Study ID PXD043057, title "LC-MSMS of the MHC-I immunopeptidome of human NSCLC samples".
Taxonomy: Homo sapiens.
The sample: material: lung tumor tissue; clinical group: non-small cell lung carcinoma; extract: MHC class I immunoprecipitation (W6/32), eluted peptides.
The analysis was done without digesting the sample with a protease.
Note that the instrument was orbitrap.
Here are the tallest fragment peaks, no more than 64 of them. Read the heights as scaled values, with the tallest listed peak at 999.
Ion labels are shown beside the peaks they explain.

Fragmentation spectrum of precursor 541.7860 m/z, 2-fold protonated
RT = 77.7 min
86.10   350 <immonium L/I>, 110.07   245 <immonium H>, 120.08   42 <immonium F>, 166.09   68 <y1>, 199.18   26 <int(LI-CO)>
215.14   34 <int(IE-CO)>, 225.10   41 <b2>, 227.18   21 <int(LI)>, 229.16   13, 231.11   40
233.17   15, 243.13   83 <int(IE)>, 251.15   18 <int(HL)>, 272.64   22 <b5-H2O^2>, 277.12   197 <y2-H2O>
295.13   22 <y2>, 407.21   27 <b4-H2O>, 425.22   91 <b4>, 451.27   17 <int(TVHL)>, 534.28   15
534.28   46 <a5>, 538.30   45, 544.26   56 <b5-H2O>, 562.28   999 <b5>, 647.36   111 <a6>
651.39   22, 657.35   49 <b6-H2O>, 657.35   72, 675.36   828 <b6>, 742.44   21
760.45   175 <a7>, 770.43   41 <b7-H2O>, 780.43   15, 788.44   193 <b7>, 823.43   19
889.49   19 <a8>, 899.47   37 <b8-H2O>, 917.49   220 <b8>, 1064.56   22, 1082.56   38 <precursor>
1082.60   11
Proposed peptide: HSTVHLIEF (confident, 99%)
Modifications: none | Share of listed intensity explained: 93% | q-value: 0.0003 | Protein: Perilipin-2 (PLIN2, Q99541) | Residues: 254-262 | Organism: Homo sapiens